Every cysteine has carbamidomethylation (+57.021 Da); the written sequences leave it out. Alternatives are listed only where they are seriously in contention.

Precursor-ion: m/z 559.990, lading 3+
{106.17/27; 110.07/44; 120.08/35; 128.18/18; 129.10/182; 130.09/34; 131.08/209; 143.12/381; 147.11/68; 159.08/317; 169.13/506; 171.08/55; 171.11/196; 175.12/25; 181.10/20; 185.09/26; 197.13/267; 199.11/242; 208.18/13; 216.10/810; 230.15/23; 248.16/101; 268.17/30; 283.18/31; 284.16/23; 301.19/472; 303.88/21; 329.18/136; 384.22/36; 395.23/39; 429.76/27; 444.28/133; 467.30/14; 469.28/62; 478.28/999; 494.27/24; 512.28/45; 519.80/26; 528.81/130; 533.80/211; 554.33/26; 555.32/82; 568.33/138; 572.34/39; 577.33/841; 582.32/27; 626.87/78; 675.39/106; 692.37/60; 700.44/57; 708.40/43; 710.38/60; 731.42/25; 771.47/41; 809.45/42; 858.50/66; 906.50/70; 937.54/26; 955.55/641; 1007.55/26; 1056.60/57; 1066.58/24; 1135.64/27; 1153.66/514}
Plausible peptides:
- SAGIPVPTPSAKQPVTK, probability 0.99
PTMs: none
Molecular formula: C75H128N20O23
Calculated mass: 1676.9461 Da
Intensity explained: 90%
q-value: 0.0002
From protein: Nascent polypeptide-associated complex subunit alpha, muscle-specific form (NACA, E9PAV3)
Precursor neutral mass: 1676.948 Da
Residues whose order the peaks leave open: S1-A2, P14-V15
Fragment assignments:
478.28	y9^2+
577.33	y11^2+
216.10	b3
955.55	y9
1153.66	y11
169.13	int(PV-28)
301.19	a4
143.12	int(GI-28)
159.08	b2
197.13	int(PV)
199.11	int(PT)
131.08	a2
171.11	int(GI)
129.10	y1-18
568.33	y11-18^2+
329.18	b4
444.28	y4
528.81	y10^2+
675.39	y13^2+
248.16	y2
555.32	y5-17
626.87	y12^2+
147.11	y1
858.50	y8
469.28	y9-18^2+
700.44	y6
1056.60	y10
512.28	int(PSAKQ)
771.47	y7
572.34	y5
395.23	int(PVPT)
384.22	int(PSAK)
130.09	y1-17
268.17	int(GIP)
1135.64	y11-18
429.76	y8^2+
582.32	int(PTPSAK)
185.09	int(PS)
519.80	y10-18^2+
937.54	y9-18
554.33	y5-18
230.15	y2-18
181.10	int(PT-18)

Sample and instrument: This one is from Homo sapiens. Conditions of this sample: material: right atrium biopsy; clinical group: mitral valve regurgitation; fraction: 6. Proteolytic enzyme: trypsin. Measured on Q Exactive (HCD).